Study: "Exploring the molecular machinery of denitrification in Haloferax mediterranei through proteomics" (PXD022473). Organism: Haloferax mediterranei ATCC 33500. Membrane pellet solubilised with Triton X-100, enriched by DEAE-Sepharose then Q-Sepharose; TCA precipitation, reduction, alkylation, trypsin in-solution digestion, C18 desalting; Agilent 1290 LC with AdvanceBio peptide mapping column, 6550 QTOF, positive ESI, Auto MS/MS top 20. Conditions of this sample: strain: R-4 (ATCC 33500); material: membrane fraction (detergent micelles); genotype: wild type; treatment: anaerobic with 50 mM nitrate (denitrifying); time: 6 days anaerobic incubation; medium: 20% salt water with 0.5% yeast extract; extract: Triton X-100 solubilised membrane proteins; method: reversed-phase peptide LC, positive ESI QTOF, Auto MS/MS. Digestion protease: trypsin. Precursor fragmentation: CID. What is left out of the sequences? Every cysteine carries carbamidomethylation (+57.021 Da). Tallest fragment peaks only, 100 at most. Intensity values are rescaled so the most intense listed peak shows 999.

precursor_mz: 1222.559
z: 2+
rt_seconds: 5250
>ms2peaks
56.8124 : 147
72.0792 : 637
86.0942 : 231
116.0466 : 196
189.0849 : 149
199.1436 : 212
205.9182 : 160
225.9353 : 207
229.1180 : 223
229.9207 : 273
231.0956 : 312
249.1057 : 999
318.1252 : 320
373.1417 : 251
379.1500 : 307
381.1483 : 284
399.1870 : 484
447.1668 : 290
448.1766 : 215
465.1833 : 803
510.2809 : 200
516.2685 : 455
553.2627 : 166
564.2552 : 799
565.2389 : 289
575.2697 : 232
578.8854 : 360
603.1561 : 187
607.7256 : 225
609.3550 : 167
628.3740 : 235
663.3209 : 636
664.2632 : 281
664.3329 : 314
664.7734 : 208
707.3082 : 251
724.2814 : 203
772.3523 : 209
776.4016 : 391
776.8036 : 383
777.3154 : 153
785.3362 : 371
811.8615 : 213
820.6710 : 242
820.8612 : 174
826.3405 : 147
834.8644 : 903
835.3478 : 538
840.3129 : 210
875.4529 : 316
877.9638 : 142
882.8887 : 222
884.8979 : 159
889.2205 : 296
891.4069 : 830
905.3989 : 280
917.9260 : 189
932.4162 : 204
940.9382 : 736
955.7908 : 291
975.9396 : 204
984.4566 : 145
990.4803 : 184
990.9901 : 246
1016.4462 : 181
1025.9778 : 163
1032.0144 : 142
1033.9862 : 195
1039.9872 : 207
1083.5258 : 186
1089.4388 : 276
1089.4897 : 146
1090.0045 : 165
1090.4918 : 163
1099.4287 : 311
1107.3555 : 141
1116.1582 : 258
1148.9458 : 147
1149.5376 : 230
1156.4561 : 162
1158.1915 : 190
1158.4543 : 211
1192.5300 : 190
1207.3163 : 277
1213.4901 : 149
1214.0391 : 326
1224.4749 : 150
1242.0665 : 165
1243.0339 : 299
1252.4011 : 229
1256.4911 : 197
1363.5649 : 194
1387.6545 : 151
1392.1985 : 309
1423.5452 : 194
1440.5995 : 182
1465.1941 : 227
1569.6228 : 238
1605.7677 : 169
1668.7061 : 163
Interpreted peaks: immonium V 72.0792 | immonium L/I 86.0942 | VV internal 199.1436 | ID internal 229.1180 | y2-H2O 231.0956 | y2 249.1057 | y4-H2O 447.1668 | y4 465.1833 | y5 564.2552 | y6 663.3209 | b13(2+) 664.2632 | b7 724.2814 | y7 776.4016 | b15-NH3(2+) 776.8036 | b15(2+) 785.3362 | b16-NH3(2+) 826.3405 | b16(2+) 834.8644 | b17-NH3(2+) 882.8887 | b17(2+) 891.4069 | b18-NH3(2+) 932.4162 | b18(2+) 940.9382 | b19(2+) 990.4803 | b19(2+) isotope 990.9901 | b20(2+) 1033.9862 | b21-H2O(2+) 1089.4897 | b21-NH3(2+) 1090.0045 | b10 1099.4287 | b11 1156.4561 | b12 1213.4901 | prec-NH3(2+) 1214.0391 | b14 1440.5995 | b15 1569.6228 | b16 1668.7061
Rank 1: DAS(+27.99)GHIDDPYGGNIEVLVVSETE (confidence 0.65)